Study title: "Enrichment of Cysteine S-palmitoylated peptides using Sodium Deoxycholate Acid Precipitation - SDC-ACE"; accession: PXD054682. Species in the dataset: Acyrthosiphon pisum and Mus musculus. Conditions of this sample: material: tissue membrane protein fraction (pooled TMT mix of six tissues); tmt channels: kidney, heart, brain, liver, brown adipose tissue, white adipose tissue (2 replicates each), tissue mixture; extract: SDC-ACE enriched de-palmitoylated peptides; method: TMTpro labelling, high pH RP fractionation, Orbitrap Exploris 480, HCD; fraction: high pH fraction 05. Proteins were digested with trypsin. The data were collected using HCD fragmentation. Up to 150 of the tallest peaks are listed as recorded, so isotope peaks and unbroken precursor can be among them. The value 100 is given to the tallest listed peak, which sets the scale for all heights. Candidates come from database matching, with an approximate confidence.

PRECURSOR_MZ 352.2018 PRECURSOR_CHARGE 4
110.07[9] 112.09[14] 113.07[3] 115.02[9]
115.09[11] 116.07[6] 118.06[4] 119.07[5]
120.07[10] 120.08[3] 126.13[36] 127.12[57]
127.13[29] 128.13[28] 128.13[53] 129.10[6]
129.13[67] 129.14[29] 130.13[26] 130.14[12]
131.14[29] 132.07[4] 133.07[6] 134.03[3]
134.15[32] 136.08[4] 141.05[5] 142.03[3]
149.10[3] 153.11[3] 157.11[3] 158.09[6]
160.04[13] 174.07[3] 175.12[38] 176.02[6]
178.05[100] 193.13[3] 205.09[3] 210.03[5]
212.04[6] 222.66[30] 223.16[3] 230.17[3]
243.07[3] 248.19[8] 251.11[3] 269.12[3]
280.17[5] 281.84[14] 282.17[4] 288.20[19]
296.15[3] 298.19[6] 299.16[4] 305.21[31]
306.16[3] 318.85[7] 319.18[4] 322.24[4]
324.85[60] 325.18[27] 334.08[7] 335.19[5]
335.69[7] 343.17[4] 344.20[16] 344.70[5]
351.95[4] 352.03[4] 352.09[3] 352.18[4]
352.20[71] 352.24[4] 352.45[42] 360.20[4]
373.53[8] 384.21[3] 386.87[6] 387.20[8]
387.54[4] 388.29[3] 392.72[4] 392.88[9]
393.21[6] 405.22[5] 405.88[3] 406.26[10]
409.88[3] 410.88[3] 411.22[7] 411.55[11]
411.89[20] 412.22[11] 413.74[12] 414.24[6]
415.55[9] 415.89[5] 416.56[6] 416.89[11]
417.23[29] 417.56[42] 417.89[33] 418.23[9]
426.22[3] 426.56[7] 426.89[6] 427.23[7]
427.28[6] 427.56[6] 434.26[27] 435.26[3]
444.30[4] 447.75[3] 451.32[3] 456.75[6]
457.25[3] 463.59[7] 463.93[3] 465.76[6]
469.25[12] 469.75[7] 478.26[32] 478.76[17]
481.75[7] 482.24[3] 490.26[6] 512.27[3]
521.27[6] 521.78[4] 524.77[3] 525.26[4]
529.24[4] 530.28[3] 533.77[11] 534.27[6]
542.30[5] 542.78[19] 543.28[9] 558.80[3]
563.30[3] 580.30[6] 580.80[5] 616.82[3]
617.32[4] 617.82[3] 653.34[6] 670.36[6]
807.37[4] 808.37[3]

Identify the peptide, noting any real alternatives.
[TMTpro]-EERQDRLR - very strong

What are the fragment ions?
y(1) = 175.12; y(2) = 288.20; y(3) = 444.30; y(3)++ = 222.66; y(4)++ = 280.17; y(5)++ = 344.20; y(6)+++ = 281.84; y(7)+++ = 324.85; b(1) = 434.26; b(2) = 563.30; b(3)++ = 360.20; b(5)++ = 481.75; b(6)+++ = 373.53; y(1)-H2O = 157.11; y(1)-NH3 = 158.09; y(3)-NH3 = 427.28; y(4)-NH3 = 542.30; y(5)-NH3 = 670.36; y(5)-H2O++ = 335.19; y(5)-NH3++ = 335.69; y(6)-NH3++ = 413.74; y(7)-NH3++ = 478.26; a(1) = 406.26; p++++ = 352.20; int. ERQD = 529.24; imm. R-NH3 = 112.09; tag ion = 305.21; tag reporter = 126.13; tag reporter = 127.12; tag reporter = 127.13; tag reporter = 128.13; tag reporter = 128.13; tag reporter = 129.13; tag reporter = 129.14; tag reporter = 130.13; tag reporter = 130.14; tag reporter = 131.14; tag reporter = 134.15; y(3)++ iso1 = 223.16; y(6)+++ iso1 = 282.17; y(7)+++ iso1 = 325.18; y(5)++ iso1 = 344.70; p++++ iso1 = 352.45; y(6)-NH3++ iso1 = 414.24; b(1) iso1 = 435.26; y(7)-NH3++ iso1 = 478.76

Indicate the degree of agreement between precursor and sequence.
theoretical_mz=352.2012; error=+1.6 ppm.

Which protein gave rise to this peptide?
Mitofusin-2 (Mfn2, Q80U63, Mus musculus), residues 395 to 402.